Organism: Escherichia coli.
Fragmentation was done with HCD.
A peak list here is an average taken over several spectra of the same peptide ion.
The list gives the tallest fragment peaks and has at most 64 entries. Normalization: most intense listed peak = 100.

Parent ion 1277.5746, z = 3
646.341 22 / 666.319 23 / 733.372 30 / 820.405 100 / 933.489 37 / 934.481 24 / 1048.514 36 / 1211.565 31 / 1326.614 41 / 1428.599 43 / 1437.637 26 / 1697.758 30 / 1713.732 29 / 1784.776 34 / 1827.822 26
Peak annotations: 646.341 y6, 666.319 b6, 733.372 y7, 820.405 y8, 933.489 y9, 934.481 y9 iso1, 1048.514 y10, 1211.565 y11, 1326.614 y12, 1428.599 b13, 1437.637 y13-NH3, 1697.758 y15, 1713.732 b15, 1784.776 y16
Interpretation: VVESNHPDYQSGDWVLGYSGWQDYDISSGDDLVK - 90%
Formula: C170H240N42O60
Calculated monoisotopic mass: 3829.7020 Da
Cleavages seen: 12 of 33